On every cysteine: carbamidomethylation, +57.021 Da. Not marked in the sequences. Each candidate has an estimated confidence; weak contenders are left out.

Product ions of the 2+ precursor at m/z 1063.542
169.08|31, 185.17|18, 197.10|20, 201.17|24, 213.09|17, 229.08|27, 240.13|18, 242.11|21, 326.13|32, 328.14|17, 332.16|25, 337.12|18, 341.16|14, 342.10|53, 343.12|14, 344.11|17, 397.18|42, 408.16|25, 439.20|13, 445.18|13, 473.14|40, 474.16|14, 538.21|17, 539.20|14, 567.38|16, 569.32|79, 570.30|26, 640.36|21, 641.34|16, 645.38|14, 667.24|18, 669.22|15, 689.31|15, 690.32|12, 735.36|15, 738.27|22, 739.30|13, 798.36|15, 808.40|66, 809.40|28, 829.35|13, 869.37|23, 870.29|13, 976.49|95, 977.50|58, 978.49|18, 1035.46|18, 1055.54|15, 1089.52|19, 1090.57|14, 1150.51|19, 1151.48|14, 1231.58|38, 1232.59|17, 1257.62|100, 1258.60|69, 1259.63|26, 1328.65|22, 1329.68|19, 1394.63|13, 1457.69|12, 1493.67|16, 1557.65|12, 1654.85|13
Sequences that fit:
1) MPDEPVEAPALPAPAAPMVSK[Label:13C(6)15N(2)]: 99%
Modified residues: a heavy SILAC label on K21
Elemental formula: C88[13C]6H152N20[15N]2O29S2
Monoisotopic mass: 2125.0679 Da
Share of listed intensity explained: 58%
Backbone bonds with an ion: 14 of 20
Source protein: Bromodomain-containing protein 3 (BRD3, Q15059)
Organism: Homo sapiens
Observed mass: 2125.069 Da
Residues whose order the peaks leave open: M1-P2, P5-V6, P9-A10, P12-A13, P14-A15, S20-K21
Labelled peaks:
169.08|31 n/a, 185.17|18 n/a, 197.10|20 n/a, 201.17|24 a_2, 213.09|17 n/a, 229.08|27 b_2, 240.13|18 n/a, 242.11|21 y_2, 326.13|32 b_3-H2O, 328.14|17 n/a, 332.16|25 n/a, 337.12|18 n/a, 341.16|14 y_3, 342.10|53 n/a, 343.12|14 n/a, 344.11|17 b_3, 397.18|42 n/a, 408.16|25 n/a, 439.20|13 n/a, 445.18|13 a_4, 473.14|40 b_4, 474.16|14 b_4 isotope, 538.21|17 n/a, 539.20|14 n/a, 567.38|16 n/a, 569.32|79 y_5, 570.30|26 n/a, 640.36|21 y_6, 641.34|16 n/a, 645.38|14 n/a, 667.24|18 n/a, 669.22|15 b_6, 689.31|15 n/a, 690.32|12 n/a, 735.36|15 n/a, 738.27|22 n/a, 739.30|13 n/a, 798.36|15 b_7, 808.40|66 y_8, 809.40|28 y_8 isotope, 829.35|13 n/a, 869.37|23 b_8, 870.29|13 b_8 isotope, 976.49|95 y_10, 977.50|58 y_10 isotope, 978.49|18 n/a, 1035.46|18 n/a, 1055.54|15 n/a, 1089.52|19 y_11, 1090.57|14 y_11 isotope, 1150.51|19 b_11, 1151.48|14 b_11 isotope, 1231.58|38 n/a, 1232.59|17 n/a, 1257.62|100 y_13, 1258.60|69 y_13 isotope, 1259.63|26 n/a, 1328.65|22 y_14, 1329.68|19 y_14 isotope, 1394.63|13 n/a, 1457.69|12 y_15, 1493.67|16 n/a, 1557.65|12 b_16, 1654.85|13 b_17

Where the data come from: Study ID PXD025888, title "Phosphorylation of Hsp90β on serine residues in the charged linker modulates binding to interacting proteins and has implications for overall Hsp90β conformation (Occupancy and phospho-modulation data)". Taxonomy: Homo sapiens. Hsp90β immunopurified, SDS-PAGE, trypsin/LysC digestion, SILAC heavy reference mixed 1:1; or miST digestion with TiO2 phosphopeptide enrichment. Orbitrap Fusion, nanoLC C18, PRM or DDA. Source instrument: Orbitrap Fusion. Fragment tolerance: 0.5 m/z.